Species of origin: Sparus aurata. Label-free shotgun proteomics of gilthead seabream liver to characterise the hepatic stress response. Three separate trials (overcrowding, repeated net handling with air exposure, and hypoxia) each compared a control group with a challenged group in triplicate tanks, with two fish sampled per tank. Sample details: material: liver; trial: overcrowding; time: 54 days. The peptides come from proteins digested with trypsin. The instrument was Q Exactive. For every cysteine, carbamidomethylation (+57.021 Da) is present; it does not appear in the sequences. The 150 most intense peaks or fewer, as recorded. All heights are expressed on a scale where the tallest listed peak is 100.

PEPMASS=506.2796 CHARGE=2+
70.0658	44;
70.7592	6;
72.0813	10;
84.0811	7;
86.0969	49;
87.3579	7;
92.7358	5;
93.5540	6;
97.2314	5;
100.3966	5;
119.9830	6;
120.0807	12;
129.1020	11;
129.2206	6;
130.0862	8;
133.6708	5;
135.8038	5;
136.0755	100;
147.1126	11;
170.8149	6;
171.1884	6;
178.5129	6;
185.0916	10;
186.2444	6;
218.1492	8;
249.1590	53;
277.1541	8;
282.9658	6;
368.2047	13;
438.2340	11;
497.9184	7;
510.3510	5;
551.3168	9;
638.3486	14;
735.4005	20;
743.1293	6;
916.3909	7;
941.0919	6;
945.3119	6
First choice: YLPSLGYAK [0.99]
Chemical formula: C49H74N10O13; Precursor mass error: +1.0 ppm; Bond coverage: 6 of 8; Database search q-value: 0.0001; Protein's organism: Sparus aurata; Precursor neutral mass: 1010.545 Da; Order taken from the database: Y1-L2, G6-Y7
Annotated peaks: 70.07 Imm-P, 84.08 Imm-K-NH3, 86.10 Imm-L/I, 129.10 y1-H2O, 130.09 y1-NH3, 136.08 Imm-Y, 147.11 y1, 185.09 int PS, 218.15 y2, 249.16 a2, 277.15 b2, 368.20 y7++, 438.23 y4, 551.32 y5, 638.35 y6, 735.40 y7